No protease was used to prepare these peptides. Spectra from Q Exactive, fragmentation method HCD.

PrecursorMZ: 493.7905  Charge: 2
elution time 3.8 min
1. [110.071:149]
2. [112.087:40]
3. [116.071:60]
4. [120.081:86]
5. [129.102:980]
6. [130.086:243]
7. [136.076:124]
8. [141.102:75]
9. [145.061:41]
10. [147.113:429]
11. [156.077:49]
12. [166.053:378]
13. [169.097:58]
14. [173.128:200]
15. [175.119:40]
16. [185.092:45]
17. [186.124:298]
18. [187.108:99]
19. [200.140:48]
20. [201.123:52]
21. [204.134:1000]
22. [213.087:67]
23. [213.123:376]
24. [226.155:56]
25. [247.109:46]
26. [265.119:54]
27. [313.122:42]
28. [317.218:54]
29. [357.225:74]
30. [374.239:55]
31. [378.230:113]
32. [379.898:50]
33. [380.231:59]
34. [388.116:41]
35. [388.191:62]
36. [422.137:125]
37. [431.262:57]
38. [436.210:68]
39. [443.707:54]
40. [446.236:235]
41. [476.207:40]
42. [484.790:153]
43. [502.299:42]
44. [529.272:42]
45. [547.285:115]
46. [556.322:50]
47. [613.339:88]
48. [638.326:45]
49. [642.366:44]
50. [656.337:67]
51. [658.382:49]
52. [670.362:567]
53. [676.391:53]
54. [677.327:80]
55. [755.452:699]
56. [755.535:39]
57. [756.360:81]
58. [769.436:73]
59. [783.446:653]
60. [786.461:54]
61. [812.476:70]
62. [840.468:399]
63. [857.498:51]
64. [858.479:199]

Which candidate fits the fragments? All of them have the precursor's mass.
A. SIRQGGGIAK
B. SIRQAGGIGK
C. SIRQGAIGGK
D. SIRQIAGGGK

B fits best. Matches among the b and y ions: 8 for A, 14 for B, 10 for C and 8 for D.

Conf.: confident, 99%
Assignments:
R-NH3 immonium: 112.087
y_1-H2O+: 129.102
y_1-NH3+: 130.086
y_1+: 147.113
a_2+: 173.128
y_2-H2O+: 186.124
y_2-NH3+: 187.108
b_2+: 201.123
y_2+: 204.134
y_3+: 317.218
b_3+: 357.225
y_4+: 374.239
y_5+: 431.262
precursor-H2O++: 484.790
y_6+: 502.299
b_5+: 556.322
b_6+: 613.339
a_7+: 642.366
b_7+: 670.362
a_8+: 755.452
y_8-NH3+: 769.436
b_8+: 783.446
y_8+: 786.461
a_9+: 812.476
b_9+: 840.468